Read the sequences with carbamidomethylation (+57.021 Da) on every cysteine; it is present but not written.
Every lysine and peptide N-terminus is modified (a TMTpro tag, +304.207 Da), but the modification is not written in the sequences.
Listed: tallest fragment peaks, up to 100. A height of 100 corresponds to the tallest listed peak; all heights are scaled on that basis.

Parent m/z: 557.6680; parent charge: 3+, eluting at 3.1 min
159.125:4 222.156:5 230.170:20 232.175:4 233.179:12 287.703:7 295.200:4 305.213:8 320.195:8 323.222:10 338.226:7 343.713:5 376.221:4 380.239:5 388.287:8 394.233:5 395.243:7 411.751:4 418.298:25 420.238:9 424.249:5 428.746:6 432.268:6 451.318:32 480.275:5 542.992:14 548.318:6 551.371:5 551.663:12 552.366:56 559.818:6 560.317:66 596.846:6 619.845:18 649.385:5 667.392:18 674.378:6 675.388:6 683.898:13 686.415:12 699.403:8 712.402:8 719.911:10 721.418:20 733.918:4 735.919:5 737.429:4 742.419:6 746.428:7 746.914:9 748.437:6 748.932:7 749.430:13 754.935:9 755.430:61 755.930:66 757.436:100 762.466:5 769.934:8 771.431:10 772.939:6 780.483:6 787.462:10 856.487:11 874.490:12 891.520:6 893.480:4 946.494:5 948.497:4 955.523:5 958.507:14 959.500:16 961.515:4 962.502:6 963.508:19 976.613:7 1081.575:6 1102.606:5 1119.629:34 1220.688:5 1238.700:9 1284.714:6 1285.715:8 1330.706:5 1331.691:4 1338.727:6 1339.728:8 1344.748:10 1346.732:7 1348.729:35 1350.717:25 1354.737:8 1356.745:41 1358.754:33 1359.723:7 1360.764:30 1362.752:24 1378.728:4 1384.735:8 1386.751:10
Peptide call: IRETSLDTK - 0.99
Molecular formula: C60[13C]14H129N15[15N]4O23
Calculated monoisotopic mass: 1669.9860 Da
Mass error: -2.3 ppm
Explained intensity: 25%
Backbone bonds with an ion: 6 of 8
Protein: Glial fibrillary acidic protein (GFAP, P14136)
Location: 389-397
Organism: Homo sapiens
Neutral mass: 1669.982 Da
Termini: one end was not made by the enzyme
Residues whose order the peaks leave open: E3-S5
Labelled peaks: b7²⁺ (560.317); y2 (552.366); b7 (1119.629); y1 (451.318); b1 (418.298); y3 (667.392); b3-NH3 (686.415); b5-NH3 (874.490); precursor-H2O³⁺ (551.663); b4-NH3 (787.462); whole tag (305.213); b2²⁺ (287.703); b5 (891.520); y4 (780.483); b4-NH3²⁺ (394.233); b3-NH3²⁺ (343.713); y3-H2O (649.385); y4-H2O (762.466); b8 (1220.688); b7-NH3 (1102.606)

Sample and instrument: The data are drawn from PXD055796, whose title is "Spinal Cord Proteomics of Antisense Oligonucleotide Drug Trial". The biological material was derived from Homo sapiens. Recorded for this sample: run type: fraction series; material: spinal cord tissue; extract: high-pH reversed-phase peptide fraction; fraction: 87. The enzyme used for digestion was trypsin. Tandem mass spectra were obtained on Orbitrap Astral by means of HCD fragmentation.